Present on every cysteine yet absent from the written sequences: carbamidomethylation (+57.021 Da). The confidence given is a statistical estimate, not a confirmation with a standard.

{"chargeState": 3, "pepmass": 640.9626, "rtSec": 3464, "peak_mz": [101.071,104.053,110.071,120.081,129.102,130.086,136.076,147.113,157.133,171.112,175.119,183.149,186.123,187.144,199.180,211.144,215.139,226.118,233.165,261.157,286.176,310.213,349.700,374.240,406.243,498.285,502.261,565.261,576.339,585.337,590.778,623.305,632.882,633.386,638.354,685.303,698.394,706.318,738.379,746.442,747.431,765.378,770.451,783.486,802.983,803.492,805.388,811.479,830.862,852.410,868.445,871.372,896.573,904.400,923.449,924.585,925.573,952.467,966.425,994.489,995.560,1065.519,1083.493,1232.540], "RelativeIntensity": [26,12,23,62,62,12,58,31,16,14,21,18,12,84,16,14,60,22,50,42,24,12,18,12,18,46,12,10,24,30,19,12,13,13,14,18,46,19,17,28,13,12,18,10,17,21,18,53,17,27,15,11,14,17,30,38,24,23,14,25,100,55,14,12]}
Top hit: LFYQHSDNDYTYINK
Confidence: very strong
Other candidates: none found
Modified residues: none | Chemical formula: C88H121N21O28 | Error: -1.6 ppm | Matched intensity: 28% | Bonds covered: 8 of 14 | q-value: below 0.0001
Assignments: 101.071 = immonium Q | 110.071 = immonium H | 120.081 = immonium F | 129.102 = y1-H2O | 130.086 = y1-NH3 | 136.076 = immonium Y | 147.113 = y1 | 233.165 = a2 | 261.157 = b2 | 374.240 = y3 | 638.354 = y5 | 685.303 = y11 2+ | 830.862 = b13 2+ | 904.400 = y14 2+ | 1232.540 = y10
Probable co-eluting peptide: TLAAASSLGMTEK, charge 2, m/z 640.33; its peaks: 215.139 = b2 | 286.176 = b3 | 565.261 = y5 | 765.378 = y7 | 852.410 = y8 | 923.449 = y9 | 994.489 = y10 | 1065.519 = y11

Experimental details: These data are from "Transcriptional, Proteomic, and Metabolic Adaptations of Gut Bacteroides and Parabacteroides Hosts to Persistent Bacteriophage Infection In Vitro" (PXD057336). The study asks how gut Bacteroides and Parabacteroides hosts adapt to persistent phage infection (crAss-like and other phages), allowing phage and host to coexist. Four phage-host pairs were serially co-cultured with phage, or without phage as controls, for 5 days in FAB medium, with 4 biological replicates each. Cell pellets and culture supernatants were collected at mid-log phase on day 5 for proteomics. Protease for the digest: trypsin. Instrument and fragmentation method: Orbitrap Exploris 480, HCD.